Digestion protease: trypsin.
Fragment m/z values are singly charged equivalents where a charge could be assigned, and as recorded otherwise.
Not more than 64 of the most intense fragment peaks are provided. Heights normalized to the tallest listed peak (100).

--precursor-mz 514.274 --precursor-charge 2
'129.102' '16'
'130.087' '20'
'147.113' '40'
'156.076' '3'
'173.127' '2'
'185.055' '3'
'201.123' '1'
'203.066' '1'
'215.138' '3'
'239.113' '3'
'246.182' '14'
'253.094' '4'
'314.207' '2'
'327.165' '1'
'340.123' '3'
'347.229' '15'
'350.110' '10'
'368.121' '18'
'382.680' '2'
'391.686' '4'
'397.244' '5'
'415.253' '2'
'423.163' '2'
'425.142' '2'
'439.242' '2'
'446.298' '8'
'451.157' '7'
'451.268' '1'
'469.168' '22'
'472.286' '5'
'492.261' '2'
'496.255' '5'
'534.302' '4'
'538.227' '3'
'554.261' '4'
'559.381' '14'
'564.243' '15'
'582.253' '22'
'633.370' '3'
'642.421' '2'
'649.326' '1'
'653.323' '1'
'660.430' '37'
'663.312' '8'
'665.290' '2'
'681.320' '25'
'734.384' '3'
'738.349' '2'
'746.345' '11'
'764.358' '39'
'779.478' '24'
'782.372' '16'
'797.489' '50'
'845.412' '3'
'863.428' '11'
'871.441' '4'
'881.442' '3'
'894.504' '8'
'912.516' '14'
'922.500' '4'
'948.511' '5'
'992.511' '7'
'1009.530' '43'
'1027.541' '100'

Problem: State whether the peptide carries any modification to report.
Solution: No, none to report.

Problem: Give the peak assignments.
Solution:
147.113: y(1)
246.182: y(2)
347.229: y(3)
446.298: y(4)
559.381: y(5)
660.430: y(6)
797.489: y(7)
912.516: y(8)
368.121: b(3)
469.168: b(4)
582.253: b(5)
681.320: b(6)
782.372: b(7)
391.686: b(7)^2
881.442: b(8)
129.102: y(1)-H2O
130.087: y(1)-NH3
215.138: y(4)-NH3^2
642.421: y(6)-H2O
779.478: y(7)-H2O
894.504: y(8)-H2O
350.110: b(3)-H2O
451.157: b(4)-H2O
564.243: b(5)-H2O
663.312: b(6)-H2O
764.358: b(7)-H2O
382.680: b(7)-H2O^2
863.428: b(8)-H2O
203.066: a(2)
340.123: a(3)
554.261: a(5)
653.323: a(6)
1027.541: prec
173.127: VT-CO internal
201.123: VT internal
239.113: HT internal
253.094: DH internal
314.207: TLV internal
415.253: TLVT internal
451.268: HTLV internal

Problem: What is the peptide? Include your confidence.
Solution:
1. DDHTLVTVK 99%